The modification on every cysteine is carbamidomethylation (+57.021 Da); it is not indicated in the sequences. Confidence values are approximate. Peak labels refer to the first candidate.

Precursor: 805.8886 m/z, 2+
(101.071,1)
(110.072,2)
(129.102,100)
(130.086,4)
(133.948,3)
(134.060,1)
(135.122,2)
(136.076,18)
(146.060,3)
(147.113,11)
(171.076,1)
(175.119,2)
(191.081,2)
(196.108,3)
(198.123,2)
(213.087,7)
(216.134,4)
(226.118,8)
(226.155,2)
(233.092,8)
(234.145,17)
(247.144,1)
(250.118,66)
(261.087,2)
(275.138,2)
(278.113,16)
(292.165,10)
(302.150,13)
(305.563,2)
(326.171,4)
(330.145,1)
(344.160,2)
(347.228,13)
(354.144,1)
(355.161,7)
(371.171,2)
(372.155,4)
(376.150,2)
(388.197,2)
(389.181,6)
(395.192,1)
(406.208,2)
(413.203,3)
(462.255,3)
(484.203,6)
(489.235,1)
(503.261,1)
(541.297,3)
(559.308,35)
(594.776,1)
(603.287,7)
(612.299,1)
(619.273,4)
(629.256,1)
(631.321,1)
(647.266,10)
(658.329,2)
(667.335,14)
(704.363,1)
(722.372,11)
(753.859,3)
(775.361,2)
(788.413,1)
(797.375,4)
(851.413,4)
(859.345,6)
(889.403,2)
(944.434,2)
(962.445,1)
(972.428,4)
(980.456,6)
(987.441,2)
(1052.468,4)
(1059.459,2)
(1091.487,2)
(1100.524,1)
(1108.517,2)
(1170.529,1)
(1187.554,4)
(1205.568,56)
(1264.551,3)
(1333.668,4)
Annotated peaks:
* 147.113 = y1 +K
* 234.145 = y2 +S
* 347.228 = y3 +L
* 462.255 = y4 +D
* 559.308 = y5 +P
* 722.372 = y6 +Y
* 851.413 = y7 +E
* 980.456 = y8 +E
* 1108.517 = y9 +Q
* 1205.568 = y10 +P
* 603.287 = y10++
* 1333.668 = y11 +K
* 667.335 = y11++
* 278.113 = b2 +NY
* 406.208 = b3 +K
* 503.261 = b4 +P
* 631.321 = b5 +Q
* 889.403 = b7 +EE
* 1052.468 = b8 +Y
* 1264.551 = b10 +PD
* 129.102 = y1-H2O
* 130.086 = y1-NH3
* 216.134 = y2-H2O
* 541.297 = y5-H2O
* 704.363 = y6-H2O
* 962.445 = y8-H2O
* 1091.487 = y9-NH3
* 1187.554 = y10-H2O
* 594.776 = y10-NH3++
* 658.329 = y11-H2O++
* 261.087 = b2-NH3
* 388.197 = b3-H2O
* 389.181 = b3-NH3
* 250.118 = a2
* 797.375 = prec-NH3++
* 198.123 = internal PQ-CO
* 213.087 = internal PD
* 226.118 = internal PQ
* 226.155 = internal KP
* 292.165 = internal YK
* 326.171 = internal PDL
* 355.161 = internal PQE
* 376.150 = internal YPD
* 413.203 = internal PDLS
* 484.203 = internal PQEE
* 489.235 = internal YPDL
* 647.266 = internal PQEEY
* 101.071 = imm Q
* 136.076 = imm Y
Possible peptides:
1. NYKPQEEYPDLSK - 99%
Calculated mass: 1609.7624 Da
Intensity explained: 85%
Bonds covered: 11 of 12
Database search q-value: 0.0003
Protein's organism: Mus musculus
Observed mass: 1609.763 Da
Cleavage: one end was not made by the enzyme
Residues whose order the peaks leave open: N1-Y2

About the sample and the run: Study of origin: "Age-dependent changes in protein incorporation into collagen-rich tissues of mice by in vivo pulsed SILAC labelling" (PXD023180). organism=Mus musculus. Sample details: treatment: pulsed SILAC heavy lysine diet. The sample was digested using trypsin. Acquired with HCD fragmentation.